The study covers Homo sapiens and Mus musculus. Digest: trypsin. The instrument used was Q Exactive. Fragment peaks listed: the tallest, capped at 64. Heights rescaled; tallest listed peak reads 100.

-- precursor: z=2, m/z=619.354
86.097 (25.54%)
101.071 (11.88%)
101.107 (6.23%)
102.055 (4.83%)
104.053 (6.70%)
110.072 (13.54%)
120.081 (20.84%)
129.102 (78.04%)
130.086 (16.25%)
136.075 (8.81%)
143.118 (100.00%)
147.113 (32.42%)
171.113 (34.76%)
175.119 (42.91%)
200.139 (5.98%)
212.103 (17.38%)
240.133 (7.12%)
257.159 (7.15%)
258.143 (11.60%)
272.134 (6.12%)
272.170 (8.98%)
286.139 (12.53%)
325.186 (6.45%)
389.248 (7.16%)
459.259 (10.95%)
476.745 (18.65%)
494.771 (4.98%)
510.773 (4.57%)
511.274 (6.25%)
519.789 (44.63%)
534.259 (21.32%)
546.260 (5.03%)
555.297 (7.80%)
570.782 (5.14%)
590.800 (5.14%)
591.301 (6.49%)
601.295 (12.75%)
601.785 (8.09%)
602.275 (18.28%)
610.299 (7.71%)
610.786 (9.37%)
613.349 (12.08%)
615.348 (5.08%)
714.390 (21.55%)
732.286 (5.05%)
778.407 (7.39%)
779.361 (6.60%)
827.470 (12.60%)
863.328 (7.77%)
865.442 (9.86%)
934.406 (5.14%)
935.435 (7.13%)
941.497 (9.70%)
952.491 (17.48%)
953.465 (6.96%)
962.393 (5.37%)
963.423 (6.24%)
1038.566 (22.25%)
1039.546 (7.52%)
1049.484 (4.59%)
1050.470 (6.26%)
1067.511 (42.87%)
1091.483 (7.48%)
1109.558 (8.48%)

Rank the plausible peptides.
  KAPNLTAQAAPR (99%)

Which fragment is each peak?
y1 (175.119) | y2 (272.170) | y6 (613.349) | y7 (714.390) | y8 (827.470) | y10 (1038.566) | y10(2+) (519.789) | y11(2+) (555.297) | b2 (200.139) | y10-18(2+) (510.773) | y10-17(2+) (511.274) | a1 (101.107) | internal-AAP (240.133) | internal-PNL (325.186) | L/I immonium (86.097) | Q immonium (101.071)

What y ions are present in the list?
y1, y2, y6, y7, y8, y10 and y11.

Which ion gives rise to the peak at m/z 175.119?
m/z 175.119 is due to y1, that is, the last residue (R), charge 1+.

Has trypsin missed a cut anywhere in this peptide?
n = 1; after K1.

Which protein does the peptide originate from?
N-alpha-acetyltransferase 80 (NAA80, Q93015, Homo sapiens), residues 223 to 234.